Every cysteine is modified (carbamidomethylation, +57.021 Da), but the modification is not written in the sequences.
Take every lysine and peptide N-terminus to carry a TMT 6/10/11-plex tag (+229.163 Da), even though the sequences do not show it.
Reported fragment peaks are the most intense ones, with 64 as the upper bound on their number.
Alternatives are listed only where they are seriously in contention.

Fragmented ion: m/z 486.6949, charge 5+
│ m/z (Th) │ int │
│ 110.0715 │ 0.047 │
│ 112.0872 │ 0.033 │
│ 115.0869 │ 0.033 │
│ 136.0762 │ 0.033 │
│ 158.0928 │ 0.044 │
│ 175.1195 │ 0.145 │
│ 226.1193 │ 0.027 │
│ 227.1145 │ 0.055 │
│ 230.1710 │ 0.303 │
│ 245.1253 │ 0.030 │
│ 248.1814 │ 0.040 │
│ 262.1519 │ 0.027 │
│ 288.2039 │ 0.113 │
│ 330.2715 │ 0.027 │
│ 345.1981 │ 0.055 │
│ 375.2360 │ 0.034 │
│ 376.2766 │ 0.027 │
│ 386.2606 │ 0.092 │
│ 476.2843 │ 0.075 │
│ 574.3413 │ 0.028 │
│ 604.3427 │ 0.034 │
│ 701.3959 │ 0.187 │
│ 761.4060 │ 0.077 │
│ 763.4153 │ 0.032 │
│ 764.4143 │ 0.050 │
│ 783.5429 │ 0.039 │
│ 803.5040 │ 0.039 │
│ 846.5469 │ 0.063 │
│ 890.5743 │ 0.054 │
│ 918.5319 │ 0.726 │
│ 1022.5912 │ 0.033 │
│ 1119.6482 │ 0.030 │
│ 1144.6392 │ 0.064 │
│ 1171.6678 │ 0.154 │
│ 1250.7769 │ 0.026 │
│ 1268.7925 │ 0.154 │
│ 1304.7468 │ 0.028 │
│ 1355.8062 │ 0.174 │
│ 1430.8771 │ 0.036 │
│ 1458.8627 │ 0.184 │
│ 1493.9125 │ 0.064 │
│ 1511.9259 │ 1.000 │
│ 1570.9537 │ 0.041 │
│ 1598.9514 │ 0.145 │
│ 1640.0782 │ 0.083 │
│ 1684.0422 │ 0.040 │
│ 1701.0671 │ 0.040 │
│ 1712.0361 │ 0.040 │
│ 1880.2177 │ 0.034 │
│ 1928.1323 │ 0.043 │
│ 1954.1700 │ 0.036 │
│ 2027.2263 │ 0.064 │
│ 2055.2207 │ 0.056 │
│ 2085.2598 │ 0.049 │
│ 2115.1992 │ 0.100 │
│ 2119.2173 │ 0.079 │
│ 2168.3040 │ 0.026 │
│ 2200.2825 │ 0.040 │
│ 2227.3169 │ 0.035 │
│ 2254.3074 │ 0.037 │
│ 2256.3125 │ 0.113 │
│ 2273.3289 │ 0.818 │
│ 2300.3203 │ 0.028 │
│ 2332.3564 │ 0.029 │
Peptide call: DTKDSRPKLPQTLSR (99%)
Modifications: only the fixed ones | Precursor error: +0.4 ppm | Intensity explained: 54% | Backbone bonds with an ion: 10 of 14 | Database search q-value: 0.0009 | Protein match: Anterior gradient protein 2 homolog (AGR2, O95994) | Residues: 32-46 | Species: Homo sapiens | Order taken from the database: T2-K3, S5-R6, P7-L9
Ion assignments:
- 175.1195: y(1) +R
- 262.1519: y(2) +S
- 375.2360: y(3) +L
- 476.2843: y(4) +T
- 604.3427: y(5) +Q
- 701.3959: y(6) +P
- 1268.7925: y(9) +PKL
- 1511.9259: y(11) +SR
- 2085.2598: y(14) +TKD
- 345.1981: b(1) +D
- 803.5040: b(3) +TK
- 918.5319: b(4) +D
- 1954.1700: b(11)
- 2055.2207: b(12) +T
- 2168.3040: b(13) +L
- 158.0928: y(1)-NH3
- 245.1253: y(2)-NH3
- 1250.7769: y(9)-H2O
- 1493.9125: y(11)-H2O
- 1144.6392: b(6)-NH3
- 1598.9514: b(8)-NH3
- 1712.0361: b(9)-NH3
- 2027.2263: a(12)
- 226.1193: internal-PQ
- 574.3413: internal-TKD
- 112.0872: immonium R-NH3
- 230.1710: intact tag

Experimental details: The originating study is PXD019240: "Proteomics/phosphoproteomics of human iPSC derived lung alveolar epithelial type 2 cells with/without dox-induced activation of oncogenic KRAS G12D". Biological source: Homo sapiens. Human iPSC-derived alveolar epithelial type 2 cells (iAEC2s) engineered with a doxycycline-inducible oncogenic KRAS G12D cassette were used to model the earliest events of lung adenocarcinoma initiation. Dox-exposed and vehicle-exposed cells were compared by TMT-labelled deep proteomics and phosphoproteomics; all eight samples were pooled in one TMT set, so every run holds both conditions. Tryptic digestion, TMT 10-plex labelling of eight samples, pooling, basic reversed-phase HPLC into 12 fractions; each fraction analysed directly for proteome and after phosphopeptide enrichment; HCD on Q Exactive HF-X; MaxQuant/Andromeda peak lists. Conditions of this sample: strain: iPSC line with NKX2-1 GFP and SFTPC tdTomato reporters; material: iPSC-derived alveolar epithelial type 2 cells; genotype: doxycycline-inducible KRAS G12D in AAVS1; extract: whole proteome; tmt mix: doxycycline vs vehicle. Cleaved with trypsin. Tandem mass spectra were obtained on Q Exactive HF-X. Fragment m/z values are singly charged equivalents where a charge could be assigned, and as recorded otherwise.